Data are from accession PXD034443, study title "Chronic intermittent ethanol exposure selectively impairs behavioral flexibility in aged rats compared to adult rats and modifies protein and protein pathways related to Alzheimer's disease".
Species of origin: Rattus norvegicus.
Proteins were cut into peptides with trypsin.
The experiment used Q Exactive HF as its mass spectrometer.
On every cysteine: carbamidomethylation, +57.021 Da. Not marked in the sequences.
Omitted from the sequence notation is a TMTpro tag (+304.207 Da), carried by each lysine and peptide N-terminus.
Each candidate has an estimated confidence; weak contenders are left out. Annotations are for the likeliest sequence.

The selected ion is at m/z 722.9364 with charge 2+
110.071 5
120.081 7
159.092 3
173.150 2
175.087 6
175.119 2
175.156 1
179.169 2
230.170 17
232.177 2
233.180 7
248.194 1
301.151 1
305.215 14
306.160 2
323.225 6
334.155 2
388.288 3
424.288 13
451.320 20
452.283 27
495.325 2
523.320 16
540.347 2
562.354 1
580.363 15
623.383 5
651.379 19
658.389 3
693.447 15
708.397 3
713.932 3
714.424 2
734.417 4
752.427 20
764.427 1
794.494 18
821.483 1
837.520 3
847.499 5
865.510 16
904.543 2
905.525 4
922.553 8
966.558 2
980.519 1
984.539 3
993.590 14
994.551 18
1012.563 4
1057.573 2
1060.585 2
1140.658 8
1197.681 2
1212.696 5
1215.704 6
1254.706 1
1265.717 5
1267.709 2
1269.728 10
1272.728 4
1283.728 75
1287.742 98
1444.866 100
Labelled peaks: 120.08 [imm. F], 301.15 [internal AQT], 305.22 [intact tag], 424.29 [a_1], 451.32 [y_1], 452.28 [b_1], 495.33 [a_2], 523.32 [b_2], 562.35 [y_2-H2O], 580.36 [y_2], 623.38 [a_3], 651.38 [b_3], 693.45 [y_3], 713.93 [parent-H2O²⁺], 714.42 [parent-NH3²⁺], 734.42 [b_4-H2O], 752.43 [b_4], 794.49 [y_4], 837.52 [a_5], 847.50 [b_5-H2O], 865.51 [b_5], 904.54 [y_5-H2O], 905.53 [y_5-NH3], 922.55 [y_5], 966.56 [a_6], 993.59 [y_6], 994.55 [b_6], 1444.87 [parent]
Ranking:
  FAQTLEK (0.99)
PTMs: only the fixed ones
Molecular formula: C54[13C]14H111N11[15N]4O18
Theoretical neutral mass: 1443.8583 Da
Cleavages seen: 6 of 6
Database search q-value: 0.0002
Residues whose order the peaks leave open: none